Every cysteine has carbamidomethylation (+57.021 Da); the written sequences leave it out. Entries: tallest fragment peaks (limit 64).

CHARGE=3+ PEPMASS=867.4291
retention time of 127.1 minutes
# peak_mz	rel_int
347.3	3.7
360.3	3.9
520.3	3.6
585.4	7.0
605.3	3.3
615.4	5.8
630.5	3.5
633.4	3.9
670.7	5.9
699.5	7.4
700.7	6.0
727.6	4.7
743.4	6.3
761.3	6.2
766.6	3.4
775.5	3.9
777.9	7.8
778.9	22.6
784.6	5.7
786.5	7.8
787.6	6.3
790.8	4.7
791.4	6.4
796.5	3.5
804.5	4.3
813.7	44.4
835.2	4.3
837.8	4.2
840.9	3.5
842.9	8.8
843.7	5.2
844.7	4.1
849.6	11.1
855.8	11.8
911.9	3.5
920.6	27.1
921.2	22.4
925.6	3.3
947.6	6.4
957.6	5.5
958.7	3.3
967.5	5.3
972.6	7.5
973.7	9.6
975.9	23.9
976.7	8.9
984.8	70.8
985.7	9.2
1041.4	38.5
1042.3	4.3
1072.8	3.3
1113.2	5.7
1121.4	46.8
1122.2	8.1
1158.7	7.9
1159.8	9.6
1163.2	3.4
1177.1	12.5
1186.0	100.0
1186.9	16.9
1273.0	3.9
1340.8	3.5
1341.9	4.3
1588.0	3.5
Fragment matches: 347.3 [y3]; 360.3 [b3]; 520.3 [b4]; 633.4 [b5]; 727.6 [y13^2]; 761.3 [b6]; 777.9 [y14^2]; 778.9 [b14-18^2]; 784.6 [y7]; 813.7 [y15^2]; 920.6 [y17^2]; 975.9 [y18-18^2 or y18-17^2]; 984.8 [y18^2]; 1041.4 [y19^2]; 1121.4 [y20^2]; 1186.0 [y21^2]; 1340.8 [y12]
Assignment: TEECIQTIATIADQELNSHVSLK, high
Intensity explained: 58%
Cleavages seen: 11 of 22
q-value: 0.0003
Precursor neutral mass: 2599.265 Da
Order not shown by the fragments: T1-E2, T7-I8, A12-L16, N17-V20, S21-K23

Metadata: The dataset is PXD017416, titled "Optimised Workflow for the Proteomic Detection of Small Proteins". The biological material was derived from Bacillus subtilis subsp. subtilis str. 168. Recorded for this sample: strain: 168 trp+; material: cells; extract: trypsin digest; method: LTQ Orbitrap Elite, CID. Protease for the digest: trypsin. Fragment ions were generated by CID. The fragment scans are low resolution (about ±0.5 m/z).